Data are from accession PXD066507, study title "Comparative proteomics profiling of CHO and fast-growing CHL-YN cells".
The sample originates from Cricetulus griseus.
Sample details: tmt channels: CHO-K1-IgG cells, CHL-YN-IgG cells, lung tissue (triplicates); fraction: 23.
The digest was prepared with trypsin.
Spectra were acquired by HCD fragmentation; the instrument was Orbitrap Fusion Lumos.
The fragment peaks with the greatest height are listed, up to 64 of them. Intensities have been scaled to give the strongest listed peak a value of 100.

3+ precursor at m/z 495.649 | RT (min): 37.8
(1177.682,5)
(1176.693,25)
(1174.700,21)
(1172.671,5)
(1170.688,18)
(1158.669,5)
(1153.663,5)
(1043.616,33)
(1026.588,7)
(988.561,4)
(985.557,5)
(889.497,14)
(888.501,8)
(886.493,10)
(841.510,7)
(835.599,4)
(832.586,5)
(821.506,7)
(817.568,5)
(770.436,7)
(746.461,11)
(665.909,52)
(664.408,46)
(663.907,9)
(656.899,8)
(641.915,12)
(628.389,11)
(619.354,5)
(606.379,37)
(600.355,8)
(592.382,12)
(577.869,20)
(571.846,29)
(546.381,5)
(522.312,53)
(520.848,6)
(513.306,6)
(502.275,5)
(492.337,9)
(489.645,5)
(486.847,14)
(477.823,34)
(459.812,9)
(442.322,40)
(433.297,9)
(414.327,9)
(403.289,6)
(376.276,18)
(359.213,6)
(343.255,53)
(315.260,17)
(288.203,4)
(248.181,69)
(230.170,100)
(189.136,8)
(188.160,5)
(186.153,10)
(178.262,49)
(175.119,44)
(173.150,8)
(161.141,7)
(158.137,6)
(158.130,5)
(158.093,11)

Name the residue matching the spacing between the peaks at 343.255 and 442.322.
Measured gap 99.067 versus residue mass 99.068: a match to valine (V).

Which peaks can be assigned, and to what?
m/z 230.170: tag ion
m/z 522.312: y8++
m/z 343.255: b1+
m/z 175.119: y1+
m/z 442.322: b2+
m/z 606.379: b8++
m/z 1043.616: y8+
m/z 571.846: y9++
m/z 577.869: b7++
m/z 315.260: a1+
m/z 158.093: y1-NH3+
m/z 414.327: a2+
m/z 492.337: b5++
m/z 1026.588: y8-NH3+
m/z 770.436: internal-PSK[TMT6plex]GNG
m/z 520.848: b6++
m/z 513.306: y8-H2O++
m/z 489.645: prec-H2O+++
m/z 502.275: y5+

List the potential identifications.
[TMT6plex]-LVPSK[TMT6plex]GNGVR (99%)

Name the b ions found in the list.
b1, b2, b5, b6, b7 and b8.